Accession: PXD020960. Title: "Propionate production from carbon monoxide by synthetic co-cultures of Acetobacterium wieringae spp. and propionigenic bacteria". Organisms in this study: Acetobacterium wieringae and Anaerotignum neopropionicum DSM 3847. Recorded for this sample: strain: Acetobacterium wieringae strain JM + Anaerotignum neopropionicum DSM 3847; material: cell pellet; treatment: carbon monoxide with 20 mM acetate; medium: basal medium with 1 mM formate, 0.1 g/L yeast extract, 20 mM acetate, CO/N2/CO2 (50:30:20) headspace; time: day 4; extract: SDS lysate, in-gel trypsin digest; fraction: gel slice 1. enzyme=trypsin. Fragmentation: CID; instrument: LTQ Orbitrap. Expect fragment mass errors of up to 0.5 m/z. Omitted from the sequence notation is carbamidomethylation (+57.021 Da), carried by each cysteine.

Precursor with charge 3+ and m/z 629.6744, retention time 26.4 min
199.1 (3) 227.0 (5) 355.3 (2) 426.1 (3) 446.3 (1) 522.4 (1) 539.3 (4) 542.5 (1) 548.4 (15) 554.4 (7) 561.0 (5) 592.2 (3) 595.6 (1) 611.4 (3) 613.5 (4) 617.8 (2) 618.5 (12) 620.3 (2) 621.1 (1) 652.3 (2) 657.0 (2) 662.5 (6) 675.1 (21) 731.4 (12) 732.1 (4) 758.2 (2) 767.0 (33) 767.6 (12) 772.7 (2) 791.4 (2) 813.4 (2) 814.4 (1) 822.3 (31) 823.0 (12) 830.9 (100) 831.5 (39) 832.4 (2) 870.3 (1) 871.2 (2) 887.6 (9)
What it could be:
  IIQALIDSNKESEDLAK (high, 99%)
Modifications: none
Formula: C81H139N21O30
Precursor mass error: +0.9 ppm
Bond coverage: 10 of 16
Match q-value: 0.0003
From protein: ADP-ribosylglycohydrolase family protein (FXB42_14840, A0A5D0WI63)
Protein positions: 517-533
Taxon: Acetobacterium wieringae
Interpreted peaks: y6 (662.5); y7 (791.4); y10++ (561.0); y11++ (618.5); y12++ (675.1); y13++ (731.4); y14++ (767.0); y15++ (830.9); y15+++ (554.4); y16++ (887.6); y16+++ (592.2); b3 (355.3); b5 (539.3); b7 (767.6); b11++ (613.5); b12++ (657.0); a2 (199.1); y15-H2O+++ or b10++ (548.4)